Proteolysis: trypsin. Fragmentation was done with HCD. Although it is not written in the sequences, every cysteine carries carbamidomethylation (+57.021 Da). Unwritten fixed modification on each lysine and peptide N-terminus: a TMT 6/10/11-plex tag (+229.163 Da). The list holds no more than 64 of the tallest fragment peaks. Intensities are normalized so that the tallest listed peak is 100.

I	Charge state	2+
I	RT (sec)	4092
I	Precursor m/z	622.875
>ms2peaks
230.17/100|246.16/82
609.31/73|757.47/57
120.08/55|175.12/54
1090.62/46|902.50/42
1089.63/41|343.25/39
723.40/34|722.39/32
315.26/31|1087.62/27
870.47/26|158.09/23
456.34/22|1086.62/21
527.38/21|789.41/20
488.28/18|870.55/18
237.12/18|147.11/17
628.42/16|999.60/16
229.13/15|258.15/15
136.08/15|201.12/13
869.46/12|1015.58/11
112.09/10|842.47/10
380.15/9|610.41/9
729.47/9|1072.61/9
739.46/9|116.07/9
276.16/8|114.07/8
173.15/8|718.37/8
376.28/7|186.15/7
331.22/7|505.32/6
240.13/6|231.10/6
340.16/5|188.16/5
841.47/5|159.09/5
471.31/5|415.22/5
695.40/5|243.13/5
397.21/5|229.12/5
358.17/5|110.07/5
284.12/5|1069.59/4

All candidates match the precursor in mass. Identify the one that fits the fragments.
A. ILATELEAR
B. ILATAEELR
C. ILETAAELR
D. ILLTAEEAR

A, that is, ILATELEAR. A count of matched b and y ions gives 13 for A, 8 for B, 7 for C and 8 for D.

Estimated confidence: 99%
Annotated peaks: 112.09 -> imm. R-NH3 | 158.09 -> y1-NH3 | 175.12 -> y1 | 229.13 -> y2-NH3 | 230.17 -> intact tag | 231.10 -> internal TE | 243.13 -> internal EL | 246.16 -> y2 | 315.26 -> a1 | 343.25 -> b1 | 358.17 -> y3-NH3 | 415.22 -> internal LATE | 456.34 -> b2 | 488.28 -> y4 | 527.38 -> b3 | 610.41 -> b4-H2O | 628.42 -> b4 | 718.37 -> y6 | 729.47 -> a5 | 739.46 -> b5-H2O | 757.47 -> b5 | 789.41 -> y7 | 870.55 -> b6 | 902.50 -> y8 | 999.60 -> b7